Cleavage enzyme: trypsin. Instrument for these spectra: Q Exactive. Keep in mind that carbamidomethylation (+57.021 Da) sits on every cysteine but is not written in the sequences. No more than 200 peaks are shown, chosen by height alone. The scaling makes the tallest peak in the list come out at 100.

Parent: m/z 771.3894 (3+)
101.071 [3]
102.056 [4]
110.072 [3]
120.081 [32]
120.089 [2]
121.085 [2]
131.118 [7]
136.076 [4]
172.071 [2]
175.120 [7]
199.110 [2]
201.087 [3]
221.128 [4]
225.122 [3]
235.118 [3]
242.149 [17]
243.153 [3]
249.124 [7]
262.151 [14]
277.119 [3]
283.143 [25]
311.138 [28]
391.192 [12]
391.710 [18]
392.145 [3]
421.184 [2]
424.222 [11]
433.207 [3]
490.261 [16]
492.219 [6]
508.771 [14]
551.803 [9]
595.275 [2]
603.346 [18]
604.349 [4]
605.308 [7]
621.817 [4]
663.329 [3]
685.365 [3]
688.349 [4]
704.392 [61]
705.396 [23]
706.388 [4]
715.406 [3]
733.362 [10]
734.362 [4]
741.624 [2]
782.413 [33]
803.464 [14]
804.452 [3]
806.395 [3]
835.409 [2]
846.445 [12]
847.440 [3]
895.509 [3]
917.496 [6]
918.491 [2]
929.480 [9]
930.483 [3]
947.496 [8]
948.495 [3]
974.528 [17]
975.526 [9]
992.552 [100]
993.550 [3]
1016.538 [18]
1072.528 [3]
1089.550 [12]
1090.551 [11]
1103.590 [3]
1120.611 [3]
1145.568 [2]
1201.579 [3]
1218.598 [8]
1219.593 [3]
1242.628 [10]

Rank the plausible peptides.
* LQPHGEALTFEDGNVTLVESR, 99%

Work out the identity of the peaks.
[(175.120, "y1"), (262.151, "y2"), (391.192, "y3"), (490.261, "y4"), (603.346, "y5"), (704.392, "y6"), (803.464, "y7"), (917.496, "y8"), (974.528, "y9"), (1089.550, "y10"), (1218.598, "y11"), (242.149, "b2"), (733.362, "b7"), (846.445, "b8"), (947.496, "b9"), (1072.528, "y10-NH3"), (1201.579, "y11-NH3"), (225.122, "b2-NH3"), (929.480, "b9-H2O"), (172.071, "int(GN)"), (201.087, "int(EA)"), (221.128, "int(TF-CO)"), (235.118, "int(PH)"), (249.124, "int(TF)"), (277.119, "int(FE)"), (392.145, "int(FED)"), (421.184, "int(PHGE)"), (492.219, "int(PHGEA)"), (605.308, "int(PHGEAL)"), (101.071, "Q immonium"), (102.056, "E immonium"), (110.072, "H immonium"), (120.081, "F immonium"), (121.085, "F immonium M+1"), (243.153, "b2 M+1"), (604.349, "y5 M+1"), (705.396, "y6 M+1"), (734.362, "b7 M+1"), (918.491, "y8 M+1"), (930.483, "b9-H2O M+1"), (948.495, "b9 M+1"), (975.526, "y9 M+1"), (1090.551, "y10 M+1"), (1219.593, "y11 M+1")]